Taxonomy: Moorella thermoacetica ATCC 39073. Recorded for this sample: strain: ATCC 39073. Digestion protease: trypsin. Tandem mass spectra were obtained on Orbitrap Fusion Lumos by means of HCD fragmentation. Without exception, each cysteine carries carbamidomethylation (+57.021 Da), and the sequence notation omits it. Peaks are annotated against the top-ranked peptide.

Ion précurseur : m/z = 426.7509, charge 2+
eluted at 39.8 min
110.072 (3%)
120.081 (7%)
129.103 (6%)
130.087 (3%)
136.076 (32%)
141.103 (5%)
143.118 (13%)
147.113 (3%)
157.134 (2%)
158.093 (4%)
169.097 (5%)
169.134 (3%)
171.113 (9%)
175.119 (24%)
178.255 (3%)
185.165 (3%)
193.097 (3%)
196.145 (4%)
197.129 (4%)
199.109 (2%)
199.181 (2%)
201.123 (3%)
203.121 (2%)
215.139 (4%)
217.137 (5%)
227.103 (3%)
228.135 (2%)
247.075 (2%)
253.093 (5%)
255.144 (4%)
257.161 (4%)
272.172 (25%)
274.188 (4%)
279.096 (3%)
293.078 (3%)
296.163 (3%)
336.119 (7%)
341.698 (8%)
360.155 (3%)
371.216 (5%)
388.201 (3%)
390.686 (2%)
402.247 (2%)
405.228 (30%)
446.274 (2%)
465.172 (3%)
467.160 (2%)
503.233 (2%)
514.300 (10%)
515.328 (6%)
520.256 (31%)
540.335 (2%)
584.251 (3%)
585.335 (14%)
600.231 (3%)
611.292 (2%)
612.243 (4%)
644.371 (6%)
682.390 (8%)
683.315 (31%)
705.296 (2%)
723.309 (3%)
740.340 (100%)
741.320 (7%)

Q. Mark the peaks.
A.
y1 +R	175.12
y2 +P	272.17
y4 +LE	514.30
y5 +A	585.34
y6 +P	682.39
y6++	341.70
b2 +GL	171.11
y1-NH3	158.09
y2-NH3	255.14
a2	143.12

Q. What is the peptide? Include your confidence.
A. GLPALEPR
Certainty: 0.99

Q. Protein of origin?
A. UvrABC system protein A (uvrA, Q2RLU9), residues 942 to 949; the same sequence is also encoded elsewhere (other genes: 1).

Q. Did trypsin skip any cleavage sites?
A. Zero.

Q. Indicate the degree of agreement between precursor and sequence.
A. Compared with the calculated m/z (426.7505), the error amounts to +0.9 ppm.

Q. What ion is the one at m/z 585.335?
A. The peak at m/z 585.335 is y5: the last 5 residues (ALEPR), charge 1+.